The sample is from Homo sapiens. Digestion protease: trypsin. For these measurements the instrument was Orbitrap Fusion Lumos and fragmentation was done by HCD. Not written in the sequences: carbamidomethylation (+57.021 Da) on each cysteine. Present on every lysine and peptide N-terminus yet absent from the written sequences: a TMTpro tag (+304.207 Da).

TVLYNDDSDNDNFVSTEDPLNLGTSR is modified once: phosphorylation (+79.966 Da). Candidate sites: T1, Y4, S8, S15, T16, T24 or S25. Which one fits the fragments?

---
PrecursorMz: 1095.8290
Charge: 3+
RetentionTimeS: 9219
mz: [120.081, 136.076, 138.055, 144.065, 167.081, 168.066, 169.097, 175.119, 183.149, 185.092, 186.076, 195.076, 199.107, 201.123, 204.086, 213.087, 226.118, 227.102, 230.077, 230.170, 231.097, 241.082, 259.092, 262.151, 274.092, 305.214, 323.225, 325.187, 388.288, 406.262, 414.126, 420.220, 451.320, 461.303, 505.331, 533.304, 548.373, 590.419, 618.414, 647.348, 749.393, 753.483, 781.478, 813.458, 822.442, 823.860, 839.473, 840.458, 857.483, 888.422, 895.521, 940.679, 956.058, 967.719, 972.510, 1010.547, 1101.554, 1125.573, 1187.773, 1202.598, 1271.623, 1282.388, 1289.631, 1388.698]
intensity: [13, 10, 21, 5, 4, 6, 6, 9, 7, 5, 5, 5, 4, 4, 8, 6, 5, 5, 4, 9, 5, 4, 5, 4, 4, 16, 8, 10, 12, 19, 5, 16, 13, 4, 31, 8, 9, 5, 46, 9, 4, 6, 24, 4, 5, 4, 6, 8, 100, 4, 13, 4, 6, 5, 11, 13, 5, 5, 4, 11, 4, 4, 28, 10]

Agreement with b4 at 781.478, b5 at 895.521 and b6 at 1010.547 is found for S8 but not for Y4. ion(s): b2 at 505.331, b3 at 618.414 and b4 at 781.478 | fits: S8 | does not fit: T1. It is S8, and not S15, that fits y12 at 1289.631 and y13 at 1388.698. TVLYNDDS[Phospho]DNDNFVSTEDPLNLGTSR, modified at S8.

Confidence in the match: 99%
Assignments:
F immonium: 120.081
Y immonium: 136.076
y1: 175.119
internal DP-CO: 185.092
internal DP: 213.087
internal ND: 230.077
internal TE: 231.097
y2: 262.151
tag ion: 305.214
internal PLN: 325.187
b1: 406.262
y4: 420.220
b2: 505.331
y5: 533.304
a3: 590.419
b3: 618.414
y6: 647.348
a4: 753.483
b4: 781.478
y8-H2O: 839.473
y8-NH3: 840.458
y8: 857.483
b5: 895.521
y9: 972.510
b6: 1010.547
y10: 1101.554
b7: 1125.573
y11: 1202.598
y12-H2O: 1271.623
y12: 1289.631
y13: 1388.698